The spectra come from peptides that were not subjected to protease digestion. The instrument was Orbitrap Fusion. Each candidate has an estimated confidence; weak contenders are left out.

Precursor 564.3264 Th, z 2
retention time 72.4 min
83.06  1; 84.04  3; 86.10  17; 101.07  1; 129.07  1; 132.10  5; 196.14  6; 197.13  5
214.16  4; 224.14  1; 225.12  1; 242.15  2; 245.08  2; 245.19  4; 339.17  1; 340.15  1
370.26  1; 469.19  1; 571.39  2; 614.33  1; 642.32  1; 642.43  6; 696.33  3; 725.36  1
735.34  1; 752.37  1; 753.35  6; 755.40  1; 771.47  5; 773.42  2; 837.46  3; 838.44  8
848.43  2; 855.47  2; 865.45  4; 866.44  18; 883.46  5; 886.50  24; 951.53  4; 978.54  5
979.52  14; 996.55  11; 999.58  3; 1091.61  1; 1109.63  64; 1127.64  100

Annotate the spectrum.
132.10 [y1 +L], 245.19 [y2 +L], 571.39 [y5 +RGL], 642.43 [y6 +A], 771.47 [y7 +E], 886.50 [y8 +D], 999.58 [y9 +L], 242.15 [b2 +QL], 883.46 [b8], 996.55 [b9 +L], 224.14 [b2-18], 225.12 [b2-17], 339.17 [b3-18], 340.15 [b3-17], 469.19 [b4-17], 696.33 [b6-17], 752.37 [b7-18], 753.35 [b7-17], 865.45 [b8-18], 866.44 [b8-17], 978.54 [b9-18], 979.52 [b9-17], 101.07 [a1], 214.16 [a2], 855.47 [a8], 1127.64 [prec], 245.08 [int(DE)], 84.04 [immonium E-18], 86.10 [immonium L/I]

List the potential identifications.
QLDEARGLLL (99%)

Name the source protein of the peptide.
E3 ubiquitin-protein ligase BRE1B (RNF40, O75150), residues 408 to 417.

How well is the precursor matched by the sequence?
The theoretical m/z is 564.3246, which gives an error of +3.2 ppm.

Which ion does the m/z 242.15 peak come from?
m/z 242.15 is labelled b2, which refers to the first 2 residues (QL), charge 1+.

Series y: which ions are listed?
y1, y2, y5, y6, y7, y8 and y9.